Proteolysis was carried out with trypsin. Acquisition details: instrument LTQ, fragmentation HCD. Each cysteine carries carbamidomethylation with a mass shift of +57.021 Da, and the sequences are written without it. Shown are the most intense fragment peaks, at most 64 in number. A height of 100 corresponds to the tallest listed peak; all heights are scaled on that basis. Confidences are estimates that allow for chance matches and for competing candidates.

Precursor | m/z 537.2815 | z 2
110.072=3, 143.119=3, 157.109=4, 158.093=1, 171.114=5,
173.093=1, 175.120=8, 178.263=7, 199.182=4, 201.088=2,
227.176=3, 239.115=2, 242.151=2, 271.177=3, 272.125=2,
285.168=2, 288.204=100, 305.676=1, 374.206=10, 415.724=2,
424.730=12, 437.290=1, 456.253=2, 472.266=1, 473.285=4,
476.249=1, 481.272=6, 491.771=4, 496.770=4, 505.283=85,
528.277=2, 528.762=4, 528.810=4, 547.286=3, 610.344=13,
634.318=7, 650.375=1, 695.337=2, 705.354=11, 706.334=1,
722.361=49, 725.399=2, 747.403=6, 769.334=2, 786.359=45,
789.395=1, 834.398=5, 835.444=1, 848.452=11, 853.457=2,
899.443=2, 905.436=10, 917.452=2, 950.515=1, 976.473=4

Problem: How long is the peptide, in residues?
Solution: It has 9 residues.

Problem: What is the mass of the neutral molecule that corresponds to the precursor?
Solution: Neutral mass: 1072.548 Da; formula: (m/z − 1.00728) × 2.

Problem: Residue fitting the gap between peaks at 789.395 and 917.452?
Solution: The gap equals 128.057 and corresponds to glutamine (Q), which has a residue mass of 128.059.

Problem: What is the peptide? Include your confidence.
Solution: RQPM[+15.9949]AADLR
ID confidence: probable
Other possibilities: RQPMASDLR, outside chance
The fragments do not clearly separate these candidates.

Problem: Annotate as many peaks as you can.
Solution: 175.120 y1 | 288.204 y2 | 789.395 y7 | 917.452 y8 | 285.168 b2 | 786.359 b7 | 899.443 b8 | 157.109 y1-H2O | 158.093 y1-NH3 | 271.177 y2-NH3 | 725.399 y7-CH4SO | 853.457 y8-CH4SO | 722.361 b7-CH4SO | 769.334 b7-NH3 | 835.444 b8-CH4SO | 505.283 parent-CH4SO++ | 528.277 parent-H2O++
Likely also present: ILTHHNALR, 2+, precursor 537.81. Ions: 227.176 b2 | 473.285 y4 | 610.344 y5 | 747.403 y6 | 848.452 y7